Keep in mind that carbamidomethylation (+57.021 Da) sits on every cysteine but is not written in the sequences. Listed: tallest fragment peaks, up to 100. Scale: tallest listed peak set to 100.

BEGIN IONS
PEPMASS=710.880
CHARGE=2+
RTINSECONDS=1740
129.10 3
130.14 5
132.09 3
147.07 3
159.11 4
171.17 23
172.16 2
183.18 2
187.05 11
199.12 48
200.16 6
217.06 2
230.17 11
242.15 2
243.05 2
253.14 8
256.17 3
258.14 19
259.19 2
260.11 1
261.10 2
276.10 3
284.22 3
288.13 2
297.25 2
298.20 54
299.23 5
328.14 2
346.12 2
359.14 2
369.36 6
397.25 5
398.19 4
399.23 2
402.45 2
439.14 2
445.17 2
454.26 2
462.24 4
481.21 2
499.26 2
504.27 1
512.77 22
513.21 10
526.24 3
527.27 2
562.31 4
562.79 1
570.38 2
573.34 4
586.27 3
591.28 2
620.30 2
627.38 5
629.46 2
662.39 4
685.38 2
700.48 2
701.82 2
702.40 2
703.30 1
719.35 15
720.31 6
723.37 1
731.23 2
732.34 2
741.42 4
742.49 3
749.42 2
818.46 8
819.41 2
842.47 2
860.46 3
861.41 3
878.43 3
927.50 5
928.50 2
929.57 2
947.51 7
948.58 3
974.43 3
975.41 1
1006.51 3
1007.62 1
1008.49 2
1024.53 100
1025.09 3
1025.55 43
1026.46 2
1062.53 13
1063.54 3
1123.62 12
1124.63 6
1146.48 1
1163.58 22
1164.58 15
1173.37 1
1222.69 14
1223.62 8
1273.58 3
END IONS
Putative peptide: VVVVPWNTSYEK (secure)
Modifications: none
Molecular formula: C67H101N15O19
Bond coverage: 10 of 11
Source protein: Carbamoyl phosphate synthase small chain (carA, A9A4K4)
Taxon: Nitrosopumilus maritimus
Order not shown by the fragments: none
Annotated peaks: 129.10 y1-H2O | 130.14 y1-NH3 | 147.07 y1 | 159.11 imm. W | 171.17 a2 | 199.12 b2 | 258.14 y2-H2O | 276.10 y2 | 298.20 b3 | 369.36 a4 | 397.25 b4 | 439.14 y3 | 512.77 y8(2+) | 526.24 y4 | 562.31 y9(2+) | 627.38 y5 | 662.39 b6-H2O | 741.42 y6 | 742.49 y6 M+1 | 878.43 b8-NH3 | 927.50 y7 | 928.50 y7 M+1 | 1006.51 y8-H2O | 1007.62 y8-H2O M+1 | 1024.53 y8 | 1123.62 y9 | 1124.63 y9 M+1 | 1222.69 y10 | 1223.62 y10 M+1

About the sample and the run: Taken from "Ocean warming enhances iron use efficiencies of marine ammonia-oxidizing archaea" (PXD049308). The sample derives from Nitrosopumilus maritimus SCM1. The study asks how growth temperature and iron availability interact to shape iron requirements and iron use efficiency in the marine ammonia-oxidizing archaeon Nitrosopumilus maritimus SCM1. Cultures were grown at 23, 27 and 32 °C under low-iron (250 nM) and high-iron (1.25 µM) conditions, and whole-cell proteomes were compared. Sample details: strain: SCM1; material: whole cells; medium: trace metal clean medium with 1 mM ammonia. Cleaved with trypsin. The experiment used Orbitrap Fusion as its mass spectrometer. Expect fragment mass errors of up to 0.5 m/z.